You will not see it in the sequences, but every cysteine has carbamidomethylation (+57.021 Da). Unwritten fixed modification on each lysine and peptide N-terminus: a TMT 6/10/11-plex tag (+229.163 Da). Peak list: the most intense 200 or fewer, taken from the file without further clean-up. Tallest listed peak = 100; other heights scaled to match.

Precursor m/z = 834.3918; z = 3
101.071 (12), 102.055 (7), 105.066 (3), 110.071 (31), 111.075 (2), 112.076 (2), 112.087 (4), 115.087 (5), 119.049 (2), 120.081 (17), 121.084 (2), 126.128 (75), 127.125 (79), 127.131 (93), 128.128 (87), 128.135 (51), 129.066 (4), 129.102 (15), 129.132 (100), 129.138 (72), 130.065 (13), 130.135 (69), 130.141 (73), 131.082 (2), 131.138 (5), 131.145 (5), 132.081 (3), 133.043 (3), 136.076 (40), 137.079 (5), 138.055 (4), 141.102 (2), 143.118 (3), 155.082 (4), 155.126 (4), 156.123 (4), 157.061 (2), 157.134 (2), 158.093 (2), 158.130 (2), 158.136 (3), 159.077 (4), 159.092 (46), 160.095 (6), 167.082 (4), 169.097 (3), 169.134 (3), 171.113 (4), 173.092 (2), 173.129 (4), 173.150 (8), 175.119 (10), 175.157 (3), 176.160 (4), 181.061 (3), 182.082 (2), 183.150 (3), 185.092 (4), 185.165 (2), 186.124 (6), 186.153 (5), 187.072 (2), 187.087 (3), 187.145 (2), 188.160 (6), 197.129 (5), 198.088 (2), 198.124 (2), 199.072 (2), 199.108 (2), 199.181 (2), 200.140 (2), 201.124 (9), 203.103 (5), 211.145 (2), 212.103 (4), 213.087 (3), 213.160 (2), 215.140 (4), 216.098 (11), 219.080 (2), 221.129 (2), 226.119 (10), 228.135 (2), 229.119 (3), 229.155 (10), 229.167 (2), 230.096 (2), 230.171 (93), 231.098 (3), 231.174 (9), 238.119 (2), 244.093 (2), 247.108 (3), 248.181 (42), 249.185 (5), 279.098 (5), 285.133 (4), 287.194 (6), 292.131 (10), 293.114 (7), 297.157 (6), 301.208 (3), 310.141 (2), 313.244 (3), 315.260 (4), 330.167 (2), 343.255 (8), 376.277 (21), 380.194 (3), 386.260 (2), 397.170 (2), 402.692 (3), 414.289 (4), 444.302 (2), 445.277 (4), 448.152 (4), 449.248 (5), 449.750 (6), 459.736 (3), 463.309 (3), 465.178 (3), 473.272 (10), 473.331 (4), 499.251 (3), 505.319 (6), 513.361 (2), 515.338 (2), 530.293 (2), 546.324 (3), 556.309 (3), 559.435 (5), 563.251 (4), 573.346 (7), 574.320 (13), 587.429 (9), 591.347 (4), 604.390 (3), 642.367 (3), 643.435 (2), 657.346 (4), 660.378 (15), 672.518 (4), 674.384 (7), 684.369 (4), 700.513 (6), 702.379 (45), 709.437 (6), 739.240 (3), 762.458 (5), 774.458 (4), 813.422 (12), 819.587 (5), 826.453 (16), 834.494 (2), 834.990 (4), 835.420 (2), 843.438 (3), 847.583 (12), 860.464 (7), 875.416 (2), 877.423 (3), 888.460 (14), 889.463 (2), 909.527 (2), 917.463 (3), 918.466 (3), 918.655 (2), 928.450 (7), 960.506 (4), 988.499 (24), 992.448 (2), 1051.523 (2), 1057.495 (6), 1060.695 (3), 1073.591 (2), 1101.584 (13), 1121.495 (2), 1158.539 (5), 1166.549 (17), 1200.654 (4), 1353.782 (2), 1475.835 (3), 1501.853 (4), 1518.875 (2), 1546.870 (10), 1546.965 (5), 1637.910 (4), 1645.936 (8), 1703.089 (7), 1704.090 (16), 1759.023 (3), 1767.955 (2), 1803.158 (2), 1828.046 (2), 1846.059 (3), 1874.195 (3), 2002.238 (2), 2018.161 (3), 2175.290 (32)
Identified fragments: 101.071 -> imm(Q), 102.055 -> y(1)-H2O, 112.087 -> imm(R-NH3), 126.128 -> tag reporter, 127.125 -> tag reporter, 127.131 -> tag reporter, 128.128 -> tag reporter, 128.135 -> tag reporter, 129.132 -> tag reporter, 129.138 -> tag reporter, 130.135 -> tag reporter, 130.141 -> tag reporter, 131.138 -> tag reporter, 131.145 -> tag reporter, 136.076 -> imm(Y), 137.079 -> imm(Y) isotope, 159.092 -> imm(W), 160.095 -> imm(W) isotope, 203.103 -> y(2)-CH4SO, 230.171 -> intact tag, 231.174 -> intact tag isotope, 287.194 -> b(1), 297.157 -> PQA internal, 330.167 -> DLT internal, 445.277 -> a(2), 465.178 -> WYD internal, 473.272 -> b(2), 499.251 -> y(5)-CH4SO, 546.324 -> a(3), 556.309 -> b(3)-H2O, 563.251 -> y(5), 574.320 -> b(3), 674.384 -> a(4), 684.369 -> b(4)-H2O, 702.379 -> b(4), 813.422 -> y(8)-CH4SO, 860.464 -> a(5), 877.423 -> y(8), 888.460 -> b(5), 889.463 -> b(5) isotope, 928.450 -> y(9)-CH4SO, 992.448 -> y(9), 1051.523 -> b(6), 1057.495 -> y(10)-CH4SO, 1121.495 -> y(10), 1158.539 -> y(11)-CH4SO, 1166.549 -> b(7)
Proposed sequence: GWTQWYDLTEDGTRPQAM(ox)T
Estimated probability: 0.90
Competing matches: n/a
Modifications: oxidation on M18
Calculated monoisotopic mass: 2500.1532 Da
Precursor error: +0.2 ppm
Taxon: Homo sapiens
Precursor neutral mass: 2500.154 Da
Order taken from the database: L8-T9, G12-R14, P15-T19

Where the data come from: Material from Homo sapiens was analysed. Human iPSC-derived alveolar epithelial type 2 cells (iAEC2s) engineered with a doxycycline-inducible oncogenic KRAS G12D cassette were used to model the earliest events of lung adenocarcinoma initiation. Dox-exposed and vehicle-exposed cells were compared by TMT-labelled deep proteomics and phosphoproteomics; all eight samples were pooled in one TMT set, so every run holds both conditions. Recorded for this sample: strain: iPSC line with NKX2-1 GFP and SFTPC tdTomato reporters; material: iPSC-derived alveolar epithelial type 2 cells; genotype: doxycycline-inducible KRAS G12D in AAVS1; extract: whole proteome; tmt mix: doxycycline vs vehicle. The peptides result from digestion with trypsin. Instrument for these spectra: Q Exactive HF-X. The software merged each recognised isotope cluster into one peak at charge 1.